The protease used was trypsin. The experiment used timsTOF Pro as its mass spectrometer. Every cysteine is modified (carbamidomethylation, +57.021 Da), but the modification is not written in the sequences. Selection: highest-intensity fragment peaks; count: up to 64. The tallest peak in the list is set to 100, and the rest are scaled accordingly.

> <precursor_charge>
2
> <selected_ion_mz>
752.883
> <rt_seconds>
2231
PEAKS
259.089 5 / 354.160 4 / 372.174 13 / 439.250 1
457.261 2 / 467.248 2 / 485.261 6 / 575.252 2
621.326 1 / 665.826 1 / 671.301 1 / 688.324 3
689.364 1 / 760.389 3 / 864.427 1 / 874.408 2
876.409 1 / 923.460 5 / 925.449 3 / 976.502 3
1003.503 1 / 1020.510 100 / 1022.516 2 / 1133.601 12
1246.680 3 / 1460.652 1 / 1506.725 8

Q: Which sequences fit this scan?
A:
#1 EELLPYANELWK: very high, 99%

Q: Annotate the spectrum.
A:
mz,ion
689.364,y(5)
760.389,y(6)
923.460,y(7)
1020.510,y(8)
1133.601,y(9)
1246.680,y(10)
259.089,b(2)
372.174,b(3)
485.261,b(4)
1003.503,y(8)-NH3
354.160,b(3)-H2O
467.248,b(4)-H2O
457.261,a(4)
688.324,int. PYANEL

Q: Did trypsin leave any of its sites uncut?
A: Zero missed sites.

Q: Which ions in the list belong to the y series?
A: y5, y6, y7, y8, y9 and y10.

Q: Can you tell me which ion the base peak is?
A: At m/z 1020.510 the ion is y(8), which denotes the last 8 residues (PYANELWK), charge 1+.

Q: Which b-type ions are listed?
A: b2, b3 and b4.